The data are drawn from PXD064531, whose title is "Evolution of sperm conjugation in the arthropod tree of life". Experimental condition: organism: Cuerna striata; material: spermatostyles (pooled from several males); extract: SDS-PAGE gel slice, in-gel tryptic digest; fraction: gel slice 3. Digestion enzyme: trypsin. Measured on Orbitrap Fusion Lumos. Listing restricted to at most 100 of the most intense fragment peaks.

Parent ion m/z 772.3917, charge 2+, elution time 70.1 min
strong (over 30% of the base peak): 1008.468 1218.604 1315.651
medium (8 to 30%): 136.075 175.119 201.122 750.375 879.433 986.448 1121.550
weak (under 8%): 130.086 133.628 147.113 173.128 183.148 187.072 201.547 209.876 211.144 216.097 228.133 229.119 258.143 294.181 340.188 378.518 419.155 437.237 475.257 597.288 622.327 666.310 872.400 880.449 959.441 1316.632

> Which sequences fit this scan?
#1 VEPPLEEQFQTAR (confidence 99%)

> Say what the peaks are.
[(175.119, "y1"), (183.148, "internal PL-CO"), (201.122, "a2"), (211.144, "internal PL"), (229.119, "b2"), (437.237, "internal EPPL"), (475.257, "y4"), (597.288, "internal PLEEQ"), (622.327, "y5"), (750.375, "y6"), (879.433, "y7"), (1008.468, "y8"), (1121.550, "y9"), (1218.604, "y10"), (1315.651, "y11")]

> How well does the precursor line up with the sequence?
The expected m/z is 772.3912, making the error +0.7 ppm.

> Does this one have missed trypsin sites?
Zero.

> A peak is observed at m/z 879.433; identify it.
m/z 879.433 is due to y7, that is, the last 7 residues (EQFQTAR), charge 1+.